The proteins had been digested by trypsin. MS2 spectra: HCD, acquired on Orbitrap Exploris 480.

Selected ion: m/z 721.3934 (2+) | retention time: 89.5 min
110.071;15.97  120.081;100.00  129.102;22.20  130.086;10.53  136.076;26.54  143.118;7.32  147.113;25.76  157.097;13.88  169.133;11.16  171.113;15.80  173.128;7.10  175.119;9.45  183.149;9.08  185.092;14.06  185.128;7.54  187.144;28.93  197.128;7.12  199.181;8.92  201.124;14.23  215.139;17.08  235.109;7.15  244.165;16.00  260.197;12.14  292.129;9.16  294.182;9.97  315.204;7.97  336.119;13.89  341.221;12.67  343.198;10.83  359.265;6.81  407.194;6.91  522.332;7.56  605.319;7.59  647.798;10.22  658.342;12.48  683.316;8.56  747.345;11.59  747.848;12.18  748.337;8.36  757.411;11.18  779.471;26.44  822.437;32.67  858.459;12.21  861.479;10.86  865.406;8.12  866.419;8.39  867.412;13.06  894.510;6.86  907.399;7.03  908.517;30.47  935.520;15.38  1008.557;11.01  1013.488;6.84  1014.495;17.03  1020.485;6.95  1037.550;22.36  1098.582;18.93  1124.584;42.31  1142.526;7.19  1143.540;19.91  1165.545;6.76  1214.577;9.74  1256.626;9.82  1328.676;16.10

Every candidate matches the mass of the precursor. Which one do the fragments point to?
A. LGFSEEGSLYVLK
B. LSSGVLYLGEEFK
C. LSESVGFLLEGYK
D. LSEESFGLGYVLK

The answer is A. Matched b and y ions: 10 for A, 4 for B, 3 for C and 6 for D.

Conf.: 90%
Matched peaks:
y1 147.113
y2 260.197
y3 359.265
y4 522.332
y7 779.471
y8 908.517
y9 1037.550
y10 1124.584
y12 1328.676
b2 171.113
y1-H2O 129.102
y1-NH3 130.086
a2 143.118
int(GFS) 292.129
F immonium 120.081
Y immonium 136.076